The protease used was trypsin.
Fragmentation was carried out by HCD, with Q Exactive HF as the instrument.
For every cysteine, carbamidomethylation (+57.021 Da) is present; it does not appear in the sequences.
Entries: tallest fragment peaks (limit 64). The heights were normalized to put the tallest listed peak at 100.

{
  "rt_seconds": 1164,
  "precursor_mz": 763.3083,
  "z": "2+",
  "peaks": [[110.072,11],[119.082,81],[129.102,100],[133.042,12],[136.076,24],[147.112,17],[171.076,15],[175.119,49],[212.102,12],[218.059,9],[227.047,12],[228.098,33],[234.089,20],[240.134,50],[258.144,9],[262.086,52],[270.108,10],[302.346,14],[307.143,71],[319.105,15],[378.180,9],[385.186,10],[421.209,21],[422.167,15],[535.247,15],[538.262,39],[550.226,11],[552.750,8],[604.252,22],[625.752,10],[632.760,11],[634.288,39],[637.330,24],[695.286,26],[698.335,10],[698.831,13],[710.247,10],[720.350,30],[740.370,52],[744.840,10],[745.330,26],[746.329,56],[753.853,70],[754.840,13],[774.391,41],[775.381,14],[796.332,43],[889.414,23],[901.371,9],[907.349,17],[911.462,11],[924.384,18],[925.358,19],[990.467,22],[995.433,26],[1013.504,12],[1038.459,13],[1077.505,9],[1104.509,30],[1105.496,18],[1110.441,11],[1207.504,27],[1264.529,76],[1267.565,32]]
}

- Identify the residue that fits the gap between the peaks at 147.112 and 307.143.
  The difference is 160.031, which corresponds to cysteine (C) with carbamidomethylation, residue mass 160.031.

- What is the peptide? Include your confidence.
  TCGPDAQTCLDCK (very high, 99%)

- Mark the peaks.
  129.102 (y1-H2O); 133.042 (imm. C(cam)); 147.112 (y1); 234.089 (a2); 262.086 (b2); 270.108 (internal GPD); 307.143 (y2); 319.105 (b3); 422.167 (y3); 535.247 (y4); 604.252 (y10++); 632.760 (y11++); 695.286 (y5); 796.332 (y6); 907.349 (y7-NH3); 924.384 (y7); 995.433 (y8); 1110.441 (y9); 1207.504 (y10); 1264.529 (y11)
Looks chimeric with: EKYNTDHVSFER, 2+, precursor 762.86. Ions: 175.119 (y1); 258.144 (b2); 421.209 (b3); 538.262 (y4); 637.330 (y5); 774.391 (y6); 889.414 (y7); 990.467 (y8); 1104.509 (y9); 1267.565 (y10)